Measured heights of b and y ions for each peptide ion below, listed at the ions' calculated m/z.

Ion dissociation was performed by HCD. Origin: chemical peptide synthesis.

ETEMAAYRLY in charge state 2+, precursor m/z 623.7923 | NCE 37
<pre>
* 182.08   70 "y1"
* 231.10   150 "b2"
* 295.17   30 "y2"
* 360.14   100 "b3"
* 451.27   170 "y3"
* 614.33   350 "y4"
* 685.37   710 "y5"
* 756.40   1000 "y6"
* 887.44   540 "y7"
* 952.42   20 "b8"
* 1016.49   340 "y8"
* 1117.53   40 "y9"
</pre>

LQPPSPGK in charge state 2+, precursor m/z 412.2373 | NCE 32
<pre>
* 147.11   30 "y1"
* 204.13   20 "y2"
* 242.15   240 "b2"
* 291.67   180 "y6 2+"
* 301.19   210 "y3"
* 388.22   70 "y4"
* 485.27   140 "y5"
* 582.32   1000 "y6"
</pre>

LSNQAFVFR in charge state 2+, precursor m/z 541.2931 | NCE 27
<pre>
* 175.12   110 "y1"
* 201.12   210 "b2"
* 315.17   50 "b3"
* 322.19   240 "y2"
* 384.21   30 "y6 2+"
* 421.26   320 "y3"
* 441.24   230 "y7 2+"
* 443.22   110 "b4"
* 484.75   80 "y8 2+"
* 514.26   80 "b5"
* 568.32   720 "y4"
* 639.36   1000 "y5"
* 661.33   20 "b6"
* 760.40   10 "b7"
* 767.42   400 "y6"
* 881.46   570 "y7"
* 968.49   530 "y8"
</pre>

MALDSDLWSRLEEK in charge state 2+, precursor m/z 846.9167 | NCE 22
<pre>
* 147.11   410 "y1"
* 203.08   230 "b2"
* 276.16   1000 "y2"
* 431.20   360 "b4"
* 631.82   620 "y10 2+"
* 633.25   570 "b6"
* 689.34   190 "y11 2+"
* 745.88   590 "y12 2+"
* 761.42   290 "y6"
* 773.86   390 "b13 2+"
* 781.40   380 "y13 2+"
* 947.49   350 "y7"
* 1060.58   430 "y8"
* 1175.61   280 "y9"
* 1262.64   240 "y10"
* 1377.66   210 "y11"
* 1417.68   900 "b12"
* 1546.72   310 "b13"
</pre>

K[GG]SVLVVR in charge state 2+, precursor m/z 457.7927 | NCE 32
<pre>
* 175.12   190 "y1"
* 274.19   180 "y2"
* 330.18   50 "b2"
* 373.26   250 "y3"
* 486.34   480 "y4"
* 542.33   30 "b4"
* 585.41   670 "y5"
* 641.40   30 "b5"
* 672.44   1000 "y6"
</pre>

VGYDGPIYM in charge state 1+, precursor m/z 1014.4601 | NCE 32
<pre>
* 150.06   30 "y1"
* 157.10   50 "b2"
* 313.12   1000 "y2"
* 320.16   120 "b3"
* 426.21   140 "y3"
* 435.19   360 "b4"
* 492.21   200 "b5"
* 523.26   590 "y4"
* 580.28   180 "y5"
* 589.26   230 "b6"
* 695.31   20 "y6"
* 702.35   350 "b7"
* 858.37   20 "y7"
* 865.41   90 "b8"
* 915.39   10 "y8"
</pre>

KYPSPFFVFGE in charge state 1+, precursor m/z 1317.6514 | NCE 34
<pre>
* 148.06   30 "y1"
* 205.08   20 "y2"
* 292.17   130 "b2"
* 352.15   270 "y3"
* 389.22   50 "b3"
* 476.25   200 "b4"
* 573.30   40 "b5"
* 598.29   160 "y5"
* 720.37   170 "b6"
* 745.36   40 "y6"
* 842.41   1000 "y7"
* 867.44   380 "b7"
* 929.44   120 "y8"
* 966.51   660 "b8"
* 1026.49   980 "y9"
* 1113.58   270 "b9"
* 1170.60   110 "b10"
* 1189.56   190 "y10"
</pre>

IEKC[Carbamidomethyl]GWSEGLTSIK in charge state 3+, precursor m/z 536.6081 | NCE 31
<pre>
* 147.11   310 "y1"
* 243.13   420 "b2"
* 260.20   160 "y2"
* 281.18   10 "y5 2+"
* 347.23   270 "y3"
* 371.23   20 "b3"
* 387.68   90 "b6 2+"
* 431.20   50 "b7 2+"
* 448.28   400 "y4"
* 495.72   20 "b8 2+"
* 524.23   30 "b9 2+"
* 531.26   80 "b4"
* 561.36   130 "y5"
* 588.28   40 "b5"
* 618.38   1000 "y6"
* 683.35   670 "y12 2+"
* 747.42   440 "y7"
* 747.87   630 "y13 2+"
* 774.36   70 "b6"
* 834.46   660 "y8"
* 861.39   50 "b7"
* 1020.54   60 "y9"
* 1047.46   20 "b9"
* 1077.56   170 "y10"
* 1237.59   200 "y11"
* 1348.62   20 "b12"
</pre>